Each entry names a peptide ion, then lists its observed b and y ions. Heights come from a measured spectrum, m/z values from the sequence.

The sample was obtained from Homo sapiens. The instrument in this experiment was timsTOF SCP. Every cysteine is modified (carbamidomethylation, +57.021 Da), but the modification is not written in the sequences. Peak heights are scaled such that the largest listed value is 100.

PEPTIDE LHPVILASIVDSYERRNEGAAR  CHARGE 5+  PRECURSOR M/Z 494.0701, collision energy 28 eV
251.150 73 b2
447.271 88 b4
465.255 100 y8²⁺
673.440 57 b6
1635.820 8 y14

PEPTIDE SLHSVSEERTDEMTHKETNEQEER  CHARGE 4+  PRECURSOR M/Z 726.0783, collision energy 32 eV
304.162 74 y2
338.182 100 b3
402.678 28 y6²⁺
425.214 69 b4
433.204 61 y3
581.770 67 y9²⁺
611.315 47 b6
650.300 63 y10²⁺
685.813 77 b12²⁺
690.305 60 y5
700.824 43 y11²⁺
751.333 68 b13²⁺
766.344 72 y12²⁺
804.348 53 y6
905.396 23 y7
1034.438 34 y8

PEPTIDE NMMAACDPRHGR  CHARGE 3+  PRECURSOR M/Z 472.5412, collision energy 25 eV
246.091 28 b2
311.680 100 y5²⁺
369.194 45 y6²⁺
369.199 27 y3
377.131 20 b3
448.168 30 b4
449.209 28 y7²⁺
484.728 37 y8²⁺
520.246 30 y9²⁺
525.300 30 y4
585.766 72 y10²⁺
622.353 13 y5
651.287 23 y11²⁺